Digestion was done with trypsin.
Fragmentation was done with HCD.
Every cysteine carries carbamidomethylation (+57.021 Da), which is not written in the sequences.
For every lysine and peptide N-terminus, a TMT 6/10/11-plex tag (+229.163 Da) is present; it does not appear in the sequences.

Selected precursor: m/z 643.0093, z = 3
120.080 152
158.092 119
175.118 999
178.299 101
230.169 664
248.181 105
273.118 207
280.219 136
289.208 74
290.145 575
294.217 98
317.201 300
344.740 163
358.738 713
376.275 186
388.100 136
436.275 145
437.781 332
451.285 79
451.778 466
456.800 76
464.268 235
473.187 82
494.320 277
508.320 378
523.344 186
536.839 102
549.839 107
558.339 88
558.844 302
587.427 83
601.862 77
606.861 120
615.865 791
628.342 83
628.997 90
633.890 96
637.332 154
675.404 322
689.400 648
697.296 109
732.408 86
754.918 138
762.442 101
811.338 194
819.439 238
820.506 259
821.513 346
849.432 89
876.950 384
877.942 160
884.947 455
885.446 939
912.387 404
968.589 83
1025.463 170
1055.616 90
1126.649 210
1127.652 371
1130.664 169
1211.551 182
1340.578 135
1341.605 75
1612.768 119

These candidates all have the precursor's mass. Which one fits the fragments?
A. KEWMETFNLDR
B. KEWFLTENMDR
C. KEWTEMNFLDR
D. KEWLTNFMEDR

The answer is D. The counts of b and y ions that match are 11 for A, 11 for B, 11 for C and 18 for D.

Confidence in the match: confident, 99%
Annotated peaks: 175.118 [y1], 290.145 [y2], 697.296 [y5], 811.338 [y6], 912.387 [y7], 1025.463 [y8], 1211.551 [y9], 587.427 [b1], 294.217 [b1^2], 358.738 [b2^2], 451.778 [b3^2], 508.320 [b4^2], 558.844 [b5^2], 615.865 [b6^2], 689.400 [b7^2], 754.918 [b8^2], 819.439 [b9^2], 876.950 [b10^2], 158.092 [y1-NH3], 273.118 [y2-NH3], 549.839 [b5-H2O^2], 606.861 [b6-H2O^2], 637.332 [prec-NH3^3], 120.080 [imm F], 230.169 [whole tag]